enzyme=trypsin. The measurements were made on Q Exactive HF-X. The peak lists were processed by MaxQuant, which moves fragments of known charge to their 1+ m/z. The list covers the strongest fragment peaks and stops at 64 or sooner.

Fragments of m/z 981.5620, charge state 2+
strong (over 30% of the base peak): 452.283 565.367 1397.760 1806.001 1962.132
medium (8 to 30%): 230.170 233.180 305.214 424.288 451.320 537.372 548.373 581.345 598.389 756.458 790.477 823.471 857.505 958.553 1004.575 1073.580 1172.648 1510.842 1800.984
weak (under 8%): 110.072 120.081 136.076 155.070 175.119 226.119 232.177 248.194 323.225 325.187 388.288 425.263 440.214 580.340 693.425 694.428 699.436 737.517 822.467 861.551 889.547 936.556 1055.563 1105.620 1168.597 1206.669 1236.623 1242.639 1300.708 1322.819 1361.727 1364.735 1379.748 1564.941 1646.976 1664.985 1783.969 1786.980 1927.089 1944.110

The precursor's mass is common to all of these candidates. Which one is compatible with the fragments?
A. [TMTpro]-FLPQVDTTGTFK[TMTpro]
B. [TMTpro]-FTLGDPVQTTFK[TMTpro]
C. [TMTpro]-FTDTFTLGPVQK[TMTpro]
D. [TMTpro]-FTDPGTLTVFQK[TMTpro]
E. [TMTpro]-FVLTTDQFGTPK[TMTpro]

Final answer: A, [TMTpro]-FLPQVDTTGTFK[TMTpro]. Matching b and y ions: 19 for A, 6 for B, 3 for C, 3 for D and 4 for E.

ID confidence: almost certain, 99%
Peak assignments: 451.32 (y(1)) | 598.39 (y(2)) | 699.44 (y(3)) | 756.46 (y(4)) | 857.51 (y(5)) | 958.55 (y(6)) | 1073.58 (y(7)) | 1172.65 (y(8)) | 1300.71 (y(9)) | 1397.76 (y(10)) | 1510.84 (y(11)) | 452.28 (b(1)) | 565.37 (b(2)) | 790.48 (b(4)) | 889.55 (b(5)) | 1004.58 (b(6)) | 1105.62 (b(7)) | 1206.67 (b(8)) | 1364.74 (b(10)) | 1055.56 (y(7)-H2O) | 1379.75 (y(10)-H2O) | 424.29 (a(1)) | 537.37 (a(2)) | 861.55 (a(5)) | 226.12 (PQ internal) | 325.19 (PQV internal) | 440.21 (PQVD internal) | 120.08 (Imm-F) | 305.21 (whole tag)